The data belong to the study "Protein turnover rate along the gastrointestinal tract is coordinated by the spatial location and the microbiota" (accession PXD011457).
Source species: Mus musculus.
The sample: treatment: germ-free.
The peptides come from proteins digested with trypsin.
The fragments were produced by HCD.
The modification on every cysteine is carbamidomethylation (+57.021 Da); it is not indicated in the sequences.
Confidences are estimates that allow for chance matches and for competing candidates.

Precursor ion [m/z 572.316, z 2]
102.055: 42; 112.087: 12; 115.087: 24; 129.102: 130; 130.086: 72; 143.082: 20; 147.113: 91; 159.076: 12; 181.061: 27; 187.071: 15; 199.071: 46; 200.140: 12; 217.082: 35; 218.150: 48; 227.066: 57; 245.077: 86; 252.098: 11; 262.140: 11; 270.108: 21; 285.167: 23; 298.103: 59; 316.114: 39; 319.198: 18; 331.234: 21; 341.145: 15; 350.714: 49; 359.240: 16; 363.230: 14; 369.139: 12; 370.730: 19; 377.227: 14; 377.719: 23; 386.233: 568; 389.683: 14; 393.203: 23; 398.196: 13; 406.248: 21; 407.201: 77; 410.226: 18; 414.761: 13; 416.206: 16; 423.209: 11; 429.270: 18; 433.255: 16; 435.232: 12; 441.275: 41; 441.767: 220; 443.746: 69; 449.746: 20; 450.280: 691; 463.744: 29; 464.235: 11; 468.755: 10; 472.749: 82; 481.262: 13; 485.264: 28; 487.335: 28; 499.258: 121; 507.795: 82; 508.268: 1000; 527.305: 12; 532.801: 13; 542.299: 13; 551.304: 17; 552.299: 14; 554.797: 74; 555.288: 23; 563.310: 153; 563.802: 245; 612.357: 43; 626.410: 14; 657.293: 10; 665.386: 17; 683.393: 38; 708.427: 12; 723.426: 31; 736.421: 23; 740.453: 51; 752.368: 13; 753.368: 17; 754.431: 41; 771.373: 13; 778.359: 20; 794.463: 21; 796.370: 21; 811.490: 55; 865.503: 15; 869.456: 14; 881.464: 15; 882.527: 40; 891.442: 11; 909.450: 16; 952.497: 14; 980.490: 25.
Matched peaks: y(1) = 147.113, y(2) = 218.150, y(3) = 331.234, y(4) = 487.335, y(7)^2 = 414.761, y(8)^2 = 450.280, y(9)^2 = 507.795, b(2) = 245.077, b(3) = 316.114, b(6) = 657.293, b(7)^2 = 407.201, b(8)^2 = 463.744, b(9)^2 = 499.258, y(1)-18 = 129.102, y(1)-17 = 130.086, y(2)-18 = 200.140, y(5)-17 = 626.410, y(6)-17 = 740.453, y(6)-17^2 = 370.730, y(7)-17 = 811.490, y(7)-17^2 = 406.248, y(8)-17 = 882.527, y(8)-17^2 = 441.767, b(2)-18 = 227.066, b(3)-18 = 298.103, b(4)-18 = 369.139, b(7)-17 = 796.370, b(7)-18^2 = 398.196, b(8)-17 = 909.450, b(9)-17 = 980.490, a(1) = 102.055, a(2) = 217.082, precursor-18^2 = 563.310, precursor-17^2 = 563.802, int(AA-28) = 115.087, int(AA) = 143.082, int(DA-28) = 159.076, int(DA) = 187.071, immonium R-17 = 112.087
Possible peptides:
* EDAANRRLAK (99%)
PTMs: none | Elemental formula: C46H82N18O16 | Theoretical neutral mass: 1142.6156 Da | Matched intensity: 50% | Backbone bonds with an ion: 7 of 9 | Source protein: Gelsolin (Gsn, P13020) | Residues: 288-297 | Order not shown by the fragments: A4-R6